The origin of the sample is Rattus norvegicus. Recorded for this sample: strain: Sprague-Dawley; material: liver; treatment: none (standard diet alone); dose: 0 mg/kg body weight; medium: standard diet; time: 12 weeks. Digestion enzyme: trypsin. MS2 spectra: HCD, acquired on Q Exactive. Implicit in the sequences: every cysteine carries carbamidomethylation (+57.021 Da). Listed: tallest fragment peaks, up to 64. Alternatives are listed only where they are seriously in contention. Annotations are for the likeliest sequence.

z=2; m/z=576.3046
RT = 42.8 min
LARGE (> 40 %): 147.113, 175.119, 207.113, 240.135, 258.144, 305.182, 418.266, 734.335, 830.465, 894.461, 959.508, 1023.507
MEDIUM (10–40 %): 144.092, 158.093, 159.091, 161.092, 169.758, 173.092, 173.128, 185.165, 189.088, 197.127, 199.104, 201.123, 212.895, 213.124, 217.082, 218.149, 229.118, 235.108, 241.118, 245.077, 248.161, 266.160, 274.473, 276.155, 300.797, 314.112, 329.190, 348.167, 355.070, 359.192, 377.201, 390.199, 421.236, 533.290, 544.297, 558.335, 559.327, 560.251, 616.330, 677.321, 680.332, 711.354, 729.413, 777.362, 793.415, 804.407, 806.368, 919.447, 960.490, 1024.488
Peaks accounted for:
y1+ +K: 147.113
y2+ +T: 248.161
y3+ +G: 305.182
y4+ +L: 418.266
y5+ +D: 533.290
y6+ +M(ox): 680.332
y7+ +L: 793.415
y8+ +T: 894.461
y9+ +E: 1023.507
b2+ +KE: 258.144
b3+ +T: 359.192
b6+ +LM(ox)D: 734.335
y6-CH4SO+: 616.330
y7-CH4SO+: 729.413
y8-CH4SO+: 830.465
y9-CH4SO+: 959.508
b2-H2O+: 240.135
b2-NH3+: 241.118
Suggested sequence: KETLM(ox)DLGTK
Posterior probability: 0.99
Other possibilities: none in contention
Matched intensity: 46%
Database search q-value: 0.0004
Species: Rattus norvegicus
Specificity: one end was not made by the enzyme
Residues whose order the peaks leave open: none